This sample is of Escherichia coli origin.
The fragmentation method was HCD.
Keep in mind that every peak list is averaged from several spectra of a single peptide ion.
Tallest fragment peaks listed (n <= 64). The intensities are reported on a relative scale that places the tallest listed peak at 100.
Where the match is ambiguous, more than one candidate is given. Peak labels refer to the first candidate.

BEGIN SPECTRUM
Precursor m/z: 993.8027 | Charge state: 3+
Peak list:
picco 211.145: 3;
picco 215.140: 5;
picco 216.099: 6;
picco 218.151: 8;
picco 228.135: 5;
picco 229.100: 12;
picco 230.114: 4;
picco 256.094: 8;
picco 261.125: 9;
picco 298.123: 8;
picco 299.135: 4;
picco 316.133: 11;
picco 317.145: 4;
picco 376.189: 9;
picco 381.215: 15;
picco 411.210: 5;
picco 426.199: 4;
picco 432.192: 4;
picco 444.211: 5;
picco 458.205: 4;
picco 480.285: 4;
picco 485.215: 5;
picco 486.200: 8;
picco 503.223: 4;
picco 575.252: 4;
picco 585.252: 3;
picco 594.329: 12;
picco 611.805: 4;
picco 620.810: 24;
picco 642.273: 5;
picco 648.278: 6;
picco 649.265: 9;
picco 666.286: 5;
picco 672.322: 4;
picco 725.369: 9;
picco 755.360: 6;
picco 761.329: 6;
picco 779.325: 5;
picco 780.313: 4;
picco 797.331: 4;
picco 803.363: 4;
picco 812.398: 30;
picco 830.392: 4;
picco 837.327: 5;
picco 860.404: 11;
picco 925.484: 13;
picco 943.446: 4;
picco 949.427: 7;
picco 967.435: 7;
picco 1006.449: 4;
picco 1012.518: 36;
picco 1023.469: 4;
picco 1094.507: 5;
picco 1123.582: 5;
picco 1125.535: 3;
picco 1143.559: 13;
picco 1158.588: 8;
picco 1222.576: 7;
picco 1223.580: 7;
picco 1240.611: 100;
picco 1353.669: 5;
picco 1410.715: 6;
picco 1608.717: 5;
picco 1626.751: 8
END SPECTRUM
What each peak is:
| m/z | ion |
|---|---|
| 218.151 | y2 +AK |
| 381.215 | y3 +Y |
| 480.285 | y4 +V |
| 594.329 | y5 +N |
| 725.369 | y6 +M |
| 812.398 | y7 +S |
| 925.484 | y8 +L |
| 1012.518 | y9 +S |
| 1143.559 | y10 +M |
| 1240.611 | y11 +P |
| 620.810 | y11^2 |
| 1410.715 | y13 +GL |
| 216.099 | b2 +QS |
| 317.145 | b3 +T |
| 503.223 | b4 +W |
| 666.286 | b5 +Y |
| 797.331 | b6 +M |
| 967.435 | b8 +GL |
| 1223.580 | y11-NH3 |
| 611.805 | y11-H2O^2 |
| 299.135 | b3-H2O |
| 485.215 | b4-H2O |
| 486.200 | b4-NH3 |
| 648.278 | b5-H2O |
| 649.265 | b5-NH3 |
| 779.325 | b6-H2O |
| 780.313 | b6-NH3 |
| 837.327 | b7-NH3 |
| 949.427 | b8-H2O |
| 1006.449 | b9-H2O |
| 1608.717 | b15-H2O |
| 211.145 | internal-LP |
| 228.135 | internal-GLG |
| 229.100 | internal-PM |
| 298.123 | internal-PMS-H2O |
| 316.133 | internal-PMS |
| 432.192 | internal-SMNV |
ID: QSTWYMGLGTDIDTGLPMSLSMNVYAK
Certainty: very high
Lower-ranked matches: nothing close
PTMs: none | Monoisotopic mass: 2978.3864 Da | Bonds covered: 17 of 26 | Source protein: Nucleoside-specific channel-forming protein Tsx (tsx, P0A927) | Position in protein: 142-168 | Residues the ladder does not order: Q1-S2, G7-L8, G9-T14, G15-L16, A26-K27